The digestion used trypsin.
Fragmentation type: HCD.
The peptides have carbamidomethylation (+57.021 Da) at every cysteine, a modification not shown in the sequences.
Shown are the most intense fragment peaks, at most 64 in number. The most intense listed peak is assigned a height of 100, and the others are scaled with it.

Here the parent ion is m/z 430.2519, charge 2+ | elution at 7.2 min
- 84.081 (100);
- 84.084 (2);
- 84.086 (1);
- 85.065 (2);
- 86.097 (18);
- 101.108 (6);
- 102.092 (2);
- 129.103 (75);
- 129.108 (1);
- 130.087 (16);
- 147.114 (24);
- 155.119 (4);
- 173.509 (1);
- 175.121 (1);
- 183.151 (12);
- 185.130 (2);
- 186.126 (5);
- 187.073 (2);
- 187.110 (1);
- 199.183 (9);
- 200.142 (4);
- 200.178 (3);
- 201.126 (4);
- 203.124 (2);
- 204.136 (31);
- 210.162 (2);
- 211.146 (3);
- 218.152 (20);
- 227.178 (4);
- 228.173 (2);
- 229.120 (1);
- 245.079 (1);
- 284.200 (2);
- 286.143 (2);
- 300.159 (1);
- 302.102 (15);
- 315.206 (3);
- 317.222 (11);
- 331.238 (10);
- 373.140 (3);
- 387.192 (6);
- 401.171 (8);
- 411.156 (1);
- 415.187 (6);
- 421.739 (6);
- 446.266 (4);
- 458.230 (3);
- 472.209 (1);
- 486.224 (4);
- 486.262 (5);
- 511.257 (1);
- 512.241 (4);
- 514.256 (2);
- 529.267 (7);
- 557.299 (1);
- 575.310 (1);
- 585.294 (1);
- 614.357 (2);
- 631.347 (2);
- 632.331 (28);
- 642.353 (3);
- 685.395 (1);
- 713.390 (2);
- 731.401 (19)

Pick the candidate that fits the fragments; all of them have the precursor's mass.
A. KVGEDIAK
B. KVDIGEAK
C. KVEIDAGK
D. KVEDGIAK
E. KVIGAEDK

A - KVGEDIAK.

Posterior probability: 99%
What each peak is:
147.11 → y1
218.15 → y2
331.24 → y3
446.27 → y4
575.31 → y5
632.33 → y6
731.40 → y7
228.17 → b2
529.27 → b5
642.35 → b6
713.39 → b7
129.10 → y1-H2O
130.09 → y1-NH3
200.14 → y2-H2O
201.13 → y2-NH3
557.30 → y5-H2O
210.16 → b2-H2O
211.15 → b2-NH3
511.26 → b5-H2O
512.24 → b5-NH3
101.11 → a1
200.18 → a2
614.36 → a6
685.40 → a7
421.74 → prec-NH3^2+
286.14 → internal VGE
300.16 → internal DIA
302.10 → internal GED
401.17 → internal VGED
415.19 → internal GEDI
84.08 → Imm-K-NH3
86.10 → Imm-L/I